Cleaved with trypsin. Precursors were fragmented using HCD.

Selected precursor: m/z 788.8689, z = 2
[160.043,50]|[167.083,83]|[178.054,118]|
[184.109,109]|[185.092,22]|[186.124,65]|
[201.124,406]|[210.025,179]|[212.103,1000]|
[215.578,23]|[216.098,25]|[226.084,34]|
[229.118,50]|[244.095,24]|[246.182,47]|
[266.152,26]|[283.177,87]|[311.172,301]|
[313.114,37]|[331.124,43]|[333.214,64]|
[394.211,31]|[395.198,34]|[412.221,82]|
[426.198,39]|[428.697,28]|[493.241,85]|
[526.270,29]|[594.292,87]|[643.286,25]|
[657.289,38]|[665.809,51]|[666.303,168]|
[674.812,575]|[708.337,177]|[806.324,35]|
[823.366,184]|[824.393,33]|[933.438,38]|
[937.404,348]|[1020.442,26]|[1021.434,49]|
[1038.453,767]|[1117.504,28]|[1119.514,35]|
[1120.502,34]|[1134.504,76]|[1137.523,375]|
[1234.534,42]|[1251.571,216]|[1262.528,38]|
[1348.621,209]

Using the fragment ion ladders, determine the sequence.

The neutral mass is 1575.723 Da for the 2+ precursor at m/z 788.8689.

The y-ion series, read from the C-terminus, with a start of 19.018 (water plus a proton):
y2 246.182: +227.164 = a mass that would fit K + V
y3 333.214: +87.032 = S
y4 493.241: +160.027 = C(+57.02)
y5 594.292: +101.051 = T
y6 708.337: +114.045 = N
y7 823.366: +115.029 = D
y8 937.404: +114.038 = N
y9 1038.453: +101.049 = T
y10 1137.523: +99.070 = V
y11 1251.571: +114.048 = N
y12 1348.621: +97.050 = P
Taking the last y ion from MH+ leaves 228.11 = a mass that would fit D + L/I, or E + V, or M + P

The steps fix [gap 228.11]PNVTNDNTC[Carbamidomethyl]S[gap 227.164], where a mass stands for residues that they leave open.

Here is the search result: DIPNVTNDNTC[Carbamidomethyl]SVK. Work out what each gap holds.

Gap 228.11 -> DI (228.111)
Gap 227.164 -> VK (227.163)
Calculated mass 1575.720 Da; observed 1575.723 Da.

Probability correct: 0.99
Ions assigned: 184.11: internal-PN-CO, 201.12: a2, 212.10: internal-PN, 216.10: internal-TN, 229.12: b2, 246.18: y2, 311.17: internal-PNV, 313.11: internal-TND-H2O, 331.12: internal-TND, 333.21: y3, 412.22: internal-PNVT, 493.24: y4, 594.29: y5, 665.81: y12-H2O^2, 666.30: y12-NH3^2, 674.81: y12^2, 708.34: y6, 823.37: y7, 937.40: y8, 1020.44: y9-H2O, 1021.43: y9-NH3, 1038.45: y9, 1119.51: y10-H2O, 1120.50: y10-NH3, 1137.52: y10, 1234.53: y11-NH3, 1251.57: y11, 1348.62: y12